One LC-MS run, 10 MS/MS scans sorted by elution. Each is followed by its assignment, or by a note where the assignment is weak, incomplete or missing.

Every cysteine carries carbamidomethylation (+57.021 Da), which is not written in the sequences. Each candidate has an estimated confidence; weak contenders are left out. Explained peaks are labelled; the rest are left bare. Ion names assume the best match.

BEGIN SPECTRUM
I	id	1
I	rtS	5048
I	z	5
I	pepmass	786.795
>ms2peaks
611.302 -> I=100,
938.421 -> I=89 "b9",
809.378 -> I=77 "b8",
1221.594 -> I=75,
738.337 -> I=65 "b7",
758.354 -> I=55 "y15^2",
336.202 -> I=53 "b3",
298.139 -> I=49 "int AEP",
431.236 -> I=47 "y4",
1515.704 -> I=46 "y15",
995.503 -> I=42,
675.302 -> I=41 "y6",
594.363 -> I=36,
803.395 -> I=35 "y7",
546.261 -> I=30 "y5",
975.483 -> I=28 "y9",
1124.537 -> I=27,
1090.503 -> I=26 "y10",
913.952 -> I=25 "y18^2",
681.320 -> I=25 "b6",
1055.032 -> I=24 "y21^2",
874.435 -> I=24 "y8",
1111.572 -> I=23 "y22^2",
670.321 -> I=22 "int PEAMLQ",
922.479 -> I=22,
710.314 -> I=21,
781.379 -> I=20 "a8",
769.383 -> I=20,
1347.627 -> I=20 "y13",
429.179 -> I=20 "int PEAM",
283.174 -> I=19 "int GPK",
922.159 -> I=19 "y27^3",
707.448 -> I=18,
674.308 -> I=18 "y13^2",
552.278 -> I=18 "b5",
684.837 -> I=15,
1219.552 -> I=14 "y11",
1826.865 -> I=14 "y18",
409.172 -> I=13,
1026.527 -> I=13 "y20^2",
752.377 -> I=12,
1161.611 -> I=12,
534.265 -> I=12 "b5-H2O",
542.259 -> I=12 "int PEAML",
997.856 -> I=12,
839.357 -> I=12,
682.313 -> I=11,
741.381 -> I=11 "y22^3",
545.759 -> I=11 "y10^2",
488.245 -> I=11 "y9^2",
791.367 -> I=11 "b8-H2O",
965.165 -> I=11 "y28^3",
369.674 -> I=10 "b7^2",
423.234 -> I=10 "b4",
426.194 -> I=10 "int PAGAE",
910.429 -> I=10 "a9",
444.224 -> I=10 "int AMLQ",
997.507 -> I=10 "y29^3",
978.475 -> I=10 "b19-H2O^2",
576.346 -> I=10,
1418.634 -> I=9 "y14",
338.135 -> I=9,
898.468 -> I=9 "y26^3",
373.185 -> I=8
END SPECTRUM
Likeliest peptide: VHVSEEGAEPEAMLQVLGPKPTLPAGAEDTAKEDAANR isolated at M+2 (confidence 0.95)
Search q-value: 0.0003
Neutral mass: 3928.939 Da (M+2 peak)
Order not shown by the fragments: V1-V3, M13-V16, P19-K20, P21-L23, G26-A27, A35-R38

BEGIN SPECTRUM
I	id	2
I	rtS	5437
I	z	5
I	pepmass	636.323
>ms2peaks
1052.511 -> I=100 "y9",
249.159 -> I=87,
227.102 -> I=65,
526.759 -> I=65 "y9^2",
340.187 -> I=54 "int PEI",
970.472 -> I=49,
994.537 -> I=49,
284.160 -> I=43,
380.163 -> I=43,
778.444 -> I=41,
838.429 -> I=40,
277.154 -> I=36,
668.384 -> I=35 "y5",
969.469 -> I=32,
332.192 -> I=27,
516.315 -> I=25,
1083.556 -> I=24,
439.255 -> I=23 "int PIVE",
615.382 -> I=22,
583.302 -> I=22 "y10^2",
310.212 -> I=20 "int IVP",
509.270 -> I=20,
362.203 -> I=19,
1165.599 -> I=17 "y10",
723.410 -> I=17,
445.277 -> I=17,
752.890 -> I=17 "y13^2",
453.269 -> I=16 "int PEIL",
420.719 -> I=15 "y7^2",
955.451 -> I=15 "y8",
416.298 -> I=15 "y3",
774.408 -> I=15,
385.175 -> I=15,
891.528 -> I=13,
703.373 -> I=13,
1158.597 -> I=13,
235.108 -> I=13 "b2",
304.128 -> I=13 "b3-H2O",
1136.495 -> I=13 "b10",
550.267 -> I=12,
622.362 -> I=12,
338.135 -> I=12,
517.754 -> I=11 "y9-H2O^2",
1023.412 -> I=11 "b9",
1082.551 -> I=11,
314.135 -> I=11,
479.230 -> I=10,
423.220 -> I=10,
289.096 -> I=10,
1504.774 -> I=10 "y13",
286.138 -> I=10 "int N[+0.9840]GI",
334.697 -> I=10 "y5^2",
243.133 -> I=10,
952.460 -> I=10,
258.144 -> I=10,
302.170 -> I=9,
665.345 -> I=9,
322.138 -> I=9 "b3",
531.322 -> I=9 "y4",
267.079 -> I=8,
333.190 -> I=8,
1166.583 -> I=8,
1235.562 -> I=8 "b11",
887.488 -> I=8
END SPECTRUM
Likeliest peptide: YASICQQN[+0.9840]GIVPIVEPEILPDGDHDLKR (confidence 0.75); YASICQQ[+0.9840]NGIVPIVEPEILPDGDHDLKR (confidence 0.05); YASICQ[+0.9840]QNGIVPIVEPEILPDGDHDLKR (confidence 0.05)
The site of the modification is ambiguous.
Neutral mass: 3176.579 Da

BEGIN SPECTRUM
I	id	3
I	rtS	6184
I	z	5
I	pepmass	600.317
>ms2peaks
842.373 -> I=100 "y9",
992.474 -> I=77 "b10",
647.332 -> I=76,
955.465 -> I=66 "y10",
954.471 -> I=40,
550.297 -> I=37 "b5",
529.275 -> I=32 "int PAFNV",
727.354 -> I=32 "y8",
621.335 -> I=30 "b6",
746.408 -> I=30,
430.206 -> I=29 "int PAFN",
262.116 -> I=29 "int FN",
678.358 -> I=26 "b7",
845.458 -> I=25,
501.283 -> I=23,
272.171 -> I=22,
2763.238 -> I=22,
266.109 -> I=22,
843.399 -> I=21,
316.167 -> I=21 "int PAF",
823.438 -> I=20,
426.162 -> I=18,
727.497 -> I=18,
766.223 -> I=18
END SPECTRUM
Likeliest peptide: HIADLAGNAEVILPVPAFNVIN[+0.9840]GGSHAGNK isolated at M+1 (confidence 0.60)
Neutral mass: 2996.549 Da (M+1 peak)

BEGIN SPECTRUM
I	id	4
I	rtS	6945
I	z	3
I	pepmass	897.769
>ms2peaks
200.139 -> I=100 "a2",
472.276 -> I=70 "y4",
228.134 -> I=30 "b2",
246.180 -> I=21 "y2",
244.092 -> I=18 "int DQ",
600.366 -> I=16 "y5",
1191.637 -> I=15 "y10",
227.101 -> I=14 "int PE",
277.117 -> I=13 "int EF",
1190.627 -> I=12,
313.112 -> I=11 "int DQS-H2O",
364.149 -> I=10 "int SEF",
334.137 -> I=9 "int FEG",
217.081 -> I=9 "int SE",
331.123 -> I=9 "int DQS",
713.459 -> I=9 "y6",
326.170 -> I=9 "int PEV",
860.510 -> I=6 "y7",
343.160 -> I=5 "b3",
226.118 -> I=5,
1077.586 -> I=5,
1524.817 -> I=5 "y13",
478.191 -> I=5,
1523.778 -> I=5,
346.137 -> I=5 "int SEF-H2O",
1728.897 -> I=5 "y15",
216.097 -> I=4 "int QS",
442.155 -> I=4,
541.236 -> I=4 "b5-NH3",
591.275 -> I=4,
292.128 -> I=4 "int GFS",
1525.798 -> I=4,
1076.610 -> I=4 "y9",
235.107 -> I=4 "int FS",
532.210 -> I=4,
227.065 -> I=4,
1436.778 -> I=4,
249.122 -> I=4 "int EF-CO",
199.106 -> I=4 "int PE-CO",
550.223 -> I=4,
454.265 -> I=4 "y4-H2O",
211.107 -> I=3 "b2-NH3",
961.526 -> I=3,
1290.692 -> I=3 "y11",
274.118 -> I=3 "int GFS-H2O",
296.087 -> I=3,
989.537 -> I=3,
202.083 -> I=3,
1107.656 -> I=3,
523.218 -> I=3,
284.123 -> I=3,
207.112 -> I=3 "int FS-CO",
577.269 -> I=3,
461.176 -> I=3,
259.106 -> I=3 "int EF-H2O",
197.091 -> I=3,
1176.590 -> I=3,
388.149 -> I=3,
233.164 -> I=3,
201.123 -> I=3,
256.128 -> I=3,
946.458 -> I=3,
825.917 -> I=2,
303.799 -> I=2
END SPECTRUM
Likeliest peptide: NIDQSEFEGFSFVN[+0.9840]SEFLKPEVK (confidence 0.70); NIDQSEFEGFSFVNSEFLKPEVK isolated at M+1 (confidence 0.10)
The extra dalton could be deamidation or an isotope peak.
Neutral mass: 2690.285 Da

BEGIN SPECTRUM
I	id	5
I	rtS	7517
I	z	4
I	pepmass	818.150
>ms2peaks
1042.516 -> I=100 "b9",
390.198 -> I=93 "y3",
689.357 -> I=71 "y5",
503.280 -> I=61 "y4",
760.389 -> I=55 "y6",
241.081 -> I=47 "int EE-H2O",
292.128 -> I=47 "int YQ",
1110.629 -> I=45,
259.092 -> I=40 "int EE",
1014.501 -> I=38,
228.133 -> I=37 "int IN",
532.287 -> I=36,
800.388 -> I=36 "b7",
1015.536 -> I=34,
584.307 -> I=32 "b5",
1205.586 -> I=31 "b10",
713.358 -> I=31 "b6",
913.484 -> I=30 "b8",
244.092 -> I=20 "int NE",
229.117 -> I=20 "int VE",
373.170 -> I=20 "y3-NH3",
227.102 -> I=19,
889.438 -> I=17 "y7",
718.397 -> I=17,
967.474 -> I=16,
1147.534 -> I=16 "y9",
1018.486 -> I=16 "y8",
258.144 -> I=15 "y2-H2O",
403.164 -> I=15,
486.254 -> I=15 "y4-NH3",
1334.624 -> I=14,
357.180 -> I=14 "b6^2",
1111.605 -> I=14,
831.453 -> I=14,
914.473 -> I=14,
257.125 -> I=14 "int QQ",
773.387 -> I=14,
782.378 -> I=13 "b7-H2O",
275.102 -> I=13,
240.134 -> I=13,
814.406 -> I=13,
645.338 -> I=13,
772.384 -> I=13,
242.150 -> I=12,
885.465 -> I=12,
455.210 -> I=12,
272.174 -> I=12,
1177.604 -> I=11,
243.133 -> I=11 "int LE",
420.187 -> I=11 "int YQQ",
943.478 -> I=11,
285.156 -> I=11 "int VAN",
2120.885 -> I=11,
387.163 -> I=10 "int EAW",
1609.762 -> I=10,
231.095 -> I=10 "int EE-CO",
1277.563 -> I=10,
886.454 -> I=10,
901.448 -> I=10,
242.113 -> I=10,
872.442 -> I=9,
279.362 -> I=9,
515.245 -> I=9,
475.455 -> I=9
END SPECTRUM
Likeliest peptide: GQRLEESLEYQQFVANVEEEEAWINEK isolated at M+2 (confidence 0.50); GQRLEESLEYQ[+0.9840]QFVANVEEEEAWINEK isolated at M+1 (confidence 0.40); GQRLEESLEYQQFVAN[+0.9840]VEEEEAWINEK isolated at M+1 (confidence 0.05)
The extra dalton could be deamidation or an isotope peak.
Neutral mass: 3268.571 Da (M+2 peak)

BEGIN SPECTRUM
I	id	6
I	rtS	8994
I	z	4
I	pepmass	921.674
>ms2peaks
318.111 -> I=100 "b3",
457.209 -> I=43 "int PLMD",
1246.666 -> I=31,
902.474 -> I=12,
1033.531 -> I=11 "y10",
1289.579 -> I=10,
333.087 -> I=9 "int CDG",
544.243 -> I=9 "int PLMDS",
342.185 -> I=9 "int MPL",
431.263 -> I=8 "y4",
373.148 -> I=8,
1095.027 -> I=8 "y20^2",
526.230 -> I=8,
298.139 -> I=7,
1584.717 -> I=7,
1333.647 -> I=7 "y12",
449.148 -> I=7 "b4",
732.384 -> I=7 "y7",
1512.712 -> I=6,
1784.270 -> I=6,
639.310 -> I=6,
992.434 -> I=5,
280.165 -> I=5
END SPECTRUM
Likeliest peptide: MGEMPLMDSILCDGLTDAFHNYHMGITAENVAK isolated at M+2 (confidence 0.55)
Neutral mass: 3682.667 Da (M+2 peak)

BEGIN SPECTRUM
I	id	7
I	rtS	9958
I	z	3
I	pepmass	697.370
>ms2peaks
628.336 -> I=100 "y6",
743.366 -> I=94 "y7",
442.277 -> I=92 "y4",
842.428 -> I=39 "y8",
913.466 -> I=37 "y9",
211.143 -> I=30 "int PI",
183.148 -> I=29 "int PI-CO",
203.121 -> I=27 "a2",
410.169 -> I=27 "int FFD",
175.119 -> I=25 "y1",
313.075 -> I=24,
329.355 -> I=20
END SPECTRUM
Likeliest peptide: MVNPIVFFDIAVDGEPLGR isolated at M+1 (confidence 0.85)
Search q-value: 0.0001
Neutral mass: 2089.088 Da (M+1 peak)
Order not shown by the fragments: M1-I10, G14-E15, P16-G18

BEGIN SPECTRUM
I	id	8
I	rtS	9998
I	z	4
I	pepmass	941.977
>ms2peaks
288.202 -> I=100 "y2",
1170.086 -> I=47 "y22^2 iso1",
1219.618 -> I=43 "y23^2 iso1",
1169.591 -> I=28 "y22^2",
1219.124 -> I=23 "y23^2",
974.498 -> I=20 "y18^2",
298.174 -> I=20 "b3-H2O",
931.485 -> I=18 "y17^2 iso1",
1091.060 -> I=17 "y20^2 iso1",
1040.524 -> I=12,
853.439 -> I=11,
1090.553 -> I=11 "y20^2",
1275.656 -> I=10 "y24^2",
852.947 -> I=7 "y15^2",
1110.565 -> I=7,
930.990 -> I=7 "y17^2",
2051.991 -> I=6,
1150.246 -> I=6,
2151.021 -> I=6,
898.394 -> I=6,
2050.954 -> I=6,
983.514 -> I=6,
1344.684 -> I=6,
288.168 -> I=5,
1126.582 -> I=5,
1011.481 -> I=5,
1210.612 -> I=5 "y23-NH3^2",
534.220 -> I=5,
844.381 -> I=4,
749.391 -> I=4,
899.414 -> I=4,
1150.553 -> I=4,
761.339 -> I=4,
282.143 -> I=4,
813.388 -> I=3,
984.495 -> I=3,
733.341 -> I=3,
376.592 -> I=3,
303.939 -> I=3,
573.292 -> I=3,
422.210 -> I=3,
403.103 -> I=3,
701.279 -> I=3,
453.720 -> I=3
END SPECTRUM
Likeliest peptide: LTTPTYGDLNHLVSATMSGVTTSLRFP[+15.9949]GQLNADLR isolated at M+2 (confidence 0.40); LTTPTYGDLNHLVSATM[+15.9949]SGVTTSLRFPGQLN[+0.9840]ADLR isolated at M+1 (confidence 0.10)
Neutral mass: 3763.879 Da (M+2 peak)

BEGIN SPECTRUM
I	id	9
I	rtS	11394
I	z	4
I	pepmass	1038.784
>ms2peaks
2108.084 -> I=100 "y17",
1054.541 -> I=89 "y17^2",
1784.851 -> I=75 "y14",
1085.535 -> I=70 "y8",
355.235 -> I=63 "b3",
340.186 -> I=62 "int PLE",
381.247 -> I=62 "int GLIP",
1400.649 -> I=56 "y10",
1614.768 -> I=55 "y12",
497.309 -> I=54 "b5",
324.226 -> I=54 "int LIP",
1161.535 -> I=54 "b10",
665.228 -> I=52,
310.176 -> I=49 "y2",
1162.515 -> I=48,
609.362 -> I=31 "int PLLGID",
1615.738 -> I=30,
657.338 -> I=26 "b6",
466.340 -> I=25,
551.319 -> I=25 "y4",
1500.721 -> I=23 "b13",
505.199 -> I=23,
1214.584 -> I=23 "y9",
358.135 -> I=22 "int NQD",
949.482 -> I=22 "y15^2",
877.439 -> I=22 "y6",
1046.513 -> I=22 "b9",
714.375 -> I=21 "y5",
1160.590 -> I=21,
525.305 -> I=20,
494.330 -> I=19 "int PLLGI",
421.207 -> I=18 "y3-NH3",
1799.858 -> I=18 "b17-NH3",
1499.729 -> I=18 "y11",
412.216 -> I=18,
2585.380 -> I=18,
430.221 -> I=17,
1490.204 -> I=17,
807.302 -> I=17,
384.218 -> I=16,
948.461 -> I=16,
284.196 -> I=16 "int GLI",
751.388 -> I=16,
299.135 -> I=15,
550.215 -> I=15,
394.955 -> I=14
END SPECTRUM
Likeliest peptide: LQIAACFNQDPLEGTTGLIPLLGIDVWEHAYYLQYK isolated at M+2 (confidence 0.98)
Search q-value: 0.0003
Neutral mass: 4151.107 Da (M+2 peak)
Order not shown by the fragments: L1-I3, F7-Q9, P11-E13, G14-I19, P20-L21, G23-I24, H29-A30, L33-Q34, Y35-K36

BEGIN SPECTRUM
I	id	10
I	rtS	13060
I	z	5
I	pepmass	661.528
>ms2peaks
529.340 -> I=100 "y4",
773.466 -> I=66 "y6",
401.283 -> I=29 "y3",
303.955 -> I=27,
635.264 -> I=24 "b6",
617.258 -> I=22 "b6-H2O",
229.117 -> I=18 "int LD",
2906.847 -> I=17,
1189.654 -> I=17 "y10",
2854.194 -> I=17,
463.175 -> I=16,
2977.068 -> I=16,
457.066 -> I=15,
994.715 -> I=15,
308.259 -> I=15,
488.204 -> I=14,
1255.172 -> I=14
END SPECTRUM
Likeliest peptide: TAFDEAIAELDTLSEESYKDSTLIMQLLR isolated at M+1 (confidence 0.60)
Neutral mass: 3302.604 Da (M+1 peak)

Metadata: Species: Felis catus. Tissue homogenized in 8 M urea, reduced (TCEP), alkylated (iodoacetamide), trypsin digested, C18 cleaned; nanoLC DDA on Q Exactive HF, mostly 4 h gradients, three replicate runs per tissue. Sample details: material: brain tissue; health: healthy. Digestion protease: trypsin. Acquisition: HCD on Q Exactive HF.